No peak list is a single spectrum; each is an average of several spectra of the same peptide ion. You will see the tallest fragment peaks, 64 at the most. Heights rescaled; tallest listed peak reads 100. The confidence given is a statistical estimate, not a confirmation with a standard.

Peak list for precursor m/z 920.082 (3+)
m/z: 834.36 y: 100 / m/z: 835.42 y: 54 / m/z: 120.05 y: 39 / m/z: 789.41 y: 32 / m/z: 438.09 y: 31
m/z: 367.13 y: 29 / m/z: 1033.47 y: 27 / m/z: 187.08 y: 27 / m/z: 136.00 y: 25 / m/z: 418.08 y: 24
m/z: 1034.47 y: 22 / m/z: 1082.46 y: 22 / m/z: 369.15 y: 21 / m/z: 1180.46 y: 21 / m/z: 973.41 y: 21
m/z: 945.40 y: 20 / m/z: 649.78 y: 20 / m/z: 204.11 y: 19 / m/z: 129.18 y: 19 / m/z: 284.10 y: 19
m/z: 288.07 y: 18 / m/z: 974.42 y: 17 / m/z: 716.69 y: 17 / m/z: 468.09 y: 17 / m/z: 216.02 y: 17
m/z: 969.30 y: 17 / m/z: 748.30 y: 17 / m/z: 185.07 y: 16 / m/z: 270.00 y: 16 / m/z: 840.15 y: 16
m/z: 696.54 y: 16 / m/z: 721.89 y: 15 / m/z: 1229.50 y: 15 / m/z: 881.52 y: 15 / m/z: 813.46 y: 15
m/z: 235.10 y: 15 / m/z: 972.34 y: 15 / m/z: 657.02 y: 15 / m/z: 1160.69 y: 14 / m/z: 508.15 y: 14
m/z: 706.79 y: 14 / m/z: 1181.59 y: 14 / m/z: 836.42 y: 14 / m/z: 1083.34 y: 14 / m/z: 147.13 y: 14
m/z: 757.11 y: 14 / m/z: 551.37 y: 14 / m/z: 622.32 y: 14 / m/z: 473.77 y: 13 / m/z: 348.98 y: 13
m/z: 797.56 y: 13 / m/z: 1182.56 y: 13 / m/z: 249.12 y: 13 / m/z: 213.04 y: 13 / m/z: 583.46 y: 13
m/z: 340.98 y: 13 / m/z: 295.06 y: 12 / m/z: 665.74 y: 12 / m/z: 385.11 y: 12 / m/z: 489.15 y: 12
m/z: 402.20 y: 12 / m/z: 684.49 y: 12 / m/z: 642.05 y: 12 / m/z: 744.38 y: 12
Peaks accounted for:
mz,ion
147.13,y1 +K
204.11,y2 +G
367.13,y3 +Y
438.09,y4 +A
551.37,y5 +L
622.32,y6 +A
834.36,y8 +PD
1034.47,y10 +AQ[Deamidated]
1181.59,y11 +F
721.89,y13^2+ +NF
187.08,b2 +GE
288.07,b3 +T
969.30,b9
1082.46,b10 +L
1229.50,b11 +M[Oxidation]
789.41,b14^2+ +SNF
945.40,y9-18
649.78,b12-18^2+
706.79,b13-18^2+
369.15,b4-18 or y7^2+
120.05,imm(F)
136.00,imm(Y)
835.42,y8 isotope
1083.34,b10 isotope
1182.56,y11 isotope
Assignment: GETVSNHDELM[Oxidation]SNFFAQ[Deamidated]PDALAYGK, more likely than not, 70%; or GETVSNHDELM[Oxidation]SN[Deamidated]FFAQPDALAYGK, less likely, 25%
The fragments leave the site open.
Source protein: Glucose-6-phosphate isomerase, cytosolic (PHI1, P49105)
Residues: 421-445

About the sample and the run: The sample was sourced from Zea mays. Which fragmentation method? HCD. Fragment masses are of low resolution, good to about 0.5 m/z.